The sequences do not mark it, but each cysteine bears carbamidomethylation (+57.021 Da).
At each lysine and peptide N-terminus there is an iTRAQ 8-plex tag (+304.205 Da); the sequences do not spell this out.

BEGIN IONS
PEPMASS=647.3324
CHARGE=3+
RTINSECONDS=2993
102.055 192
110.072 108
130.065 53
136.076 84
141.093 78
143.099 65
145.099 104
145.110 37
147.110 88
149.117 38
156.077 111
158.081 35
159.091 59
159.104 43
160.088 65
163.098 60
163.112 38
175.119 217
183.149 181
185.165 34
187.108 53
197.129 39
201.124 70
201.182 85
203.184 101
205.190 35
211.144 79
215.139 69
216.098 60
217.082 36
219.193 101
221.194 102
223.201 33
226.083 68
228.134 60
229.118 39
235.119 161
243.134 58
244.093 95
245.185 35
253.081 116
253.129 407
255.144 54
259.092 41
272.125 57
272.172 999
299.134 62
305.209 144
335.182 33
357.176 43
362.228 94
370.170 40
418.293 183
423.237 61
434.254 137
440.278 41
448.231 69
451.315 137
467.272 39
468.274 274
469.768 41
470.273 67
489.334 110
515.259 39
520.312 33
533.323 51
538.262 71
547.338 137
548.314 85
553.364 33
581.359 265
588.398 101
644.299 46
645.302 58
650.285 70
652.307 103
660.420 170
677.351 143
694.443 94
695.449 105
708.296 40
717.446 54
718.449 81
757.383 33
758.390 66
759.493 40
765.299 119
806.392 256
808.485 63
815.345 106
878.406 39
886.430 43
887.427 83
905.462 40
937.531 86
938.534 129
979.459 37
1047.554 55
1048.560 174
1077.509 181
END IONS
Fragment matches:
102.055	E immonium
159.091	W immonium
175.119	y1
434.254	b1
448.231	y3
547.338	b2
650.285	y5
660.420	b3
759.493	b4
878.406	y7
979.459	y8
Assignment: EILVSDTIDSDSWR
Match probability: 90%
PTMs: only the fixed ones; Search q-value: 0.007

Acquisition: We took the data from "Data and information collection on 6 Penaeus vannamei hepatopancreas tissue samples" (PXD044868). Taxonomy: Penaeus vannamei. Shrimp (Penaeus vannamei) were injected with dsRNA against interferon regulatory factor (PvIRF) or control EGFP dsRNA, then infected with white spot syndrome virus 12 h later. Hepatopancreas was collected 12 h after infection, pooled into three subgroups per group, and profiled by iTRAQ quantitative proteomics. The digesting enzyme was trypsin. Acquisition instrument: Q Exactive HF.